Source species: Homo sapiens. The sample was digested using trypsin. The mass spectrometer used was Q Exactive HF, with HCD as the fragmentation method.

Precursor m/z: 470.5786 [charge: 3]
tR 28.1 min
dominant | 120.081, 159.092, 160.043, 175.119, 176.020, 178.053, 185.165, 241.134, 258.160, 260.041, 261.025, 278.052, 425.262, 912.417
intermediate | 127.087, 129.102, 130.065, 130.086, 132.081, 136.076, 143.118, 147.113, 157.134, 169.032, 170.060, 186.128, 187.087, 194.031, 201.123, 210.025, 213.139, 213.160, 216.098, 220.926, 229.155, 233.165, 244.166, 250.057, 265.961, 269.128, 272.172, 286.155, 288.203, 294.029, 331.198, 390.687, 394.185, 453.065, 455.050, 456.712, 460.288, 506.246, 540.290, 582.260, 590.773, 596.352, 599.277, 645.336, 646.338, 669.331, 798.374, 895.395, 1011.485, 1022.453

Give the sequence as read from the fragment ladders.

Precursor at m/z 470.5786 and 3+, hence neutral mass 1408.714 Da.

Beginning at water plus a proton (19.018), read the y ions from the C-terminus:
y1 175.119: +156.101 = R
y2 288.203: +113.084 = L/I
y3 425.262: +137.059 = H
y4 540.290: +115.028 = D
y5 669.331: +129.041 = E
y6 798.374: +129.043 = E
y7 912.417: +114.043 = N
y8 1011.485: +99.068 = V
What remains between the final y ion and the whole peptide (MH+)? 398.24 = residues not identified by this step

Together the steps give (398.24 Da)VNEEDHLR, with each open stretch written as its mass. L = Leu or Ile.

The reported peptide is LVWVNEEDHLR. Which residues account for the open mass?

The gap of 398.24 is LVW, calculated 398.232.
Total: 1408.710 Da calculated, 1408.714 Da from the precursor.

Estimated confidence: 99%
Assignments:
185.165 a2
159.092 Imm-W
912.417 y7
425.262 y3
175.119 y1
1011.485 y8
590.773 y9-NH3²⁺
213.160 b2
669.331 y5
798.374 y6
456.712 y7²⁺
540.290 y4
895.395 y7-NH3
288.203 y2
506.246 y8²⁺
390.687 y6-H2O²⁺